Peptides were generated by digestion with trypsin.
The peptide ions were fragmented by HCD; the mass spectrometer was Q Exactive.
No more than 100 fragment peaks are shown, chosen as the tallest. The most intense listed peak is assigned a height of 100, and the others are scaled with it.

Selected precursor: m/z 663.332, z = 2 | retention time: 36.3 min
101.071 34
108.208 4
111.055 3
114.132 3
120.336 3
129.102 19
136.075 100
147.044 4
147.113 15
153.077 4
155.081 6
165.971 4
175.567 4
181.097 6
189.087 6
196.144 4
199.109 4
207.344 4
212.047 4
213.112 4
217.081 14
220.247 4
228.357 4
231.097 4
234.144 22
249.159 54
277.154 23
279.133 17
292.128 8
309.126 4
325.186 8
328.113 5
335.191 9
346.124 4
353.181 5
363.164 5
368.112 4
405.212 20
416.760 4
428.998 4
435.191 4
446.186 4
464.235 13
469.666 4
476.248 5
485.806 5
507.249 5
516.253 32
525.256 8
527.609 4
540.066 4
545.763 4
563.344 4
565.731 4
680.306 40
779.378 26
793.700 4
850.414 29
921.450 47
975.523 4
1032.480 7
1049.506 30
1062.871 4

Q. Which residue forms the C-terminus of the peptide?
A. Lysine, written K.

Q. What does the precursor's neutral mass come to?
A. First m/z − 1.00728, then × 2: 1324.649 Da.

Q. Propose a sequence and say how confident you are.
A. IYQAAVSEETSK (0.99)

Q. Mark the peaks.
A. 101.071 [Q immonium], 129.102 [y1-H2O], 136.075 [Y immonium], 147.113 [y1], 189.087 [int. TS], 217.081 [int. SE], 231.097 [int. ET], 234.144 [y2], 249.159 [a2], 277.154 [b2], 292.128 [int. YQ], 328.113 [int. SEE-H2O], 335.191 [y3], 346.124 [int. SEE], 363.164 [int. YQA], 405.212 [b3], 464.235 [y4], 476.248 [b4], 516.253 [y10-H2O 2+], 525.256 [y10 2+], 680.306 [y6], 779.378 [y7], 850.414 [y8], 921.450 [y9], 1032.480 [y10-NH3], 1049.506 [y10]